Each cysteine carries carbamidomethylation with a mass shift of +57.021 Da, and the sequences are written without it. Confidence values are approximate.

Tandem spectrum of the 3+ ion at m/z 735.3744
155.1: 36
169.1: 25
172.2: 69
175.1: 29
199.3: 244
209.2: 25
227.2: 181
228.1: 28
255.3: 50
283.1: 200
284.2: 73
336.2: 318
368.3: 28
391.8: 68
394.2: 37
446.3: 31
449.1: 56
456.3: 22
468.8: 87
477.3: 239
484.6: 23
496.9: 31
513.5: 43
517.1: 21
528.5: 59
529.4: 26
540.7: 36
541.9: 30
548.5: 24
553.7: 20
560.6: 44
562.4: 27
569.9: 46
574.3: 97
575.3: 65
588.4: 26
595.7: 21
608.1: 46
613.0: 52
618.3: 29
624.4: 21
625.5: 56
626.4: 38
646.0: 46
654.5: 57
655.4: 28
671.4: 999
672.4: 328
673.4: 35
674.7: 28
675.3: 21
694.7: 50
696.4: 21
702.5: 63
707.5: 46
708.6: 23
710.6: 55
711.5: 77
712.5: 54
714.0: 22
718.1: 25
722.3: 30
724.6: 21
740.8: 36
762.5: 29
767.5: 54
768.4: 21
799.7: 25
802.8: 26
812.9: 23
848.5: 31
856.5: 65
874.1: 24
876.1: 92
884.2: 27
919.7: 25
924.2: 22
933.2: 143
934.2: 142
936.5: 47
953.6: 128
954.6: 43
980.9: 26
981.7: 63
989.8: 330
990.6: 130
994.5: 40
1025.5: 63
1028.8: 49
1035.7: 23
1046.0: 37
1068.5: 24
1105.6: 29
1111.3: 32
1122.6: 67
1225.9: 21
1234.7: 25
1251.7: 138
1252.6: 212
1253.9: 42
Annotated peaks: 175.1 (y1 +R); 446.3 (y4 +AAE); 574.3 (y6 +GA); 671.4 (y7 +P); 336.2 (y7(2+)); 856.5 (y9 +GQ); 953.6 (y10 +P); 477.3 (y10(2+)); 876.1 (y17(2+)); 933.2 (y18(2+) +N); 989.8 (y19(2+) +I); 227.2 (b2 +LL); 724.6 (b6); 1122.6 (b10); 1251.7 (b11 +E); 209.2 (b2-18); 707.5 (b6-17); 199.3 (a2); 672.4 (y7 iso1); 708.6 (b6-17 iso1); 954.6 (y10 iso1)
Top hit: LLINNRPDGEEPGQPGAAAER (high)
Mods: none
Precursor mass error: +1.5 ppm
Matched intensity: 50%
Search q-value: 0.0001
Source protein: Beta-lactamase hydrolase-like protein phosphatase-like domain-containing protein (TK0001_4868, A0A2N9AVV8)
Protein positions: 34-54
Precursor neutral mass: 2203.101 Da
Stretches of unproven order: N5-R6, P7-E10, G13-Q14, G16-A17, A18-E20

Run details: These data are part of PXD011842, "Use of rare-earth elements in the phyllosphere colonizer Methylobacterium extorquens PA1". The sample originates from Methylorubrum extorquens PA1. Sample details: strain: PA1; material: bacterial cells; setting: in planta (Arabidopsis thaliana phyllosphere). Protease for the digest: trypsin. Mass spectrometer Orbitrap Fusion, fragmentation HCD. Fragments were measured at unit resolution, so match them within 0.5 m/z.